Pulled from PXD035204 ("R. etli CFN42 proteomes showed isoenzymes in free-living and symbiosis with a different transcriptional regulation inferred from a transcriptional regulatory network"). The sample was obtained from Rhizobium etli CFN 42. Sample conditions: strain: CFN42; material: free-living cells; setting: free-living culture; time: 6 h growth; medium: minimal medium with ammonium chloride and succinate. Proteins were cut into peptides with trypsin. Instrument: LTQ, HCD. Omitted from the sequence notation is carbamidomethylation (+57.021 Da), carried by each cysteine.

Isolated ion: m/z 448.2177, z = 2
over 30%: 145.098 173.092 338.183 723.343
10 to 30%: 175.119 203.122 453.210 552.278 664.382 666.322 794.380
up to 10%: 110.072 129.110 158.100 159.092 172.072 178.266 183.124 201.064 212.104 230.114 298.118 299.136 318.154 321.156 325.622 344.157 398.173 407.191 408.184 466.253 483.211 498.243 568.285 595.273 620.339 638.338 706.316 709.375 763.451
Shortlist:
1) TAGNVDYR (prob. 0.99)
Modifications: none; Theoretical neutral mass: 894.4195 Da; Bonds covered: 7 of 7; Cleavage: one end was not made by the enzyme
Peak assignments: a2 145.098 | GN internal 172.072 | b2 173.092 | y1 175.119 | b3-H2O 212.104 | b3 230.114 | y2-NH3 321.156 | y2 338.183 | b4 344.157 | y3 453.210 | y4 552.278 | y5 666.322 | y6-NH3 706.316 | y6 723.343 | y7 794.380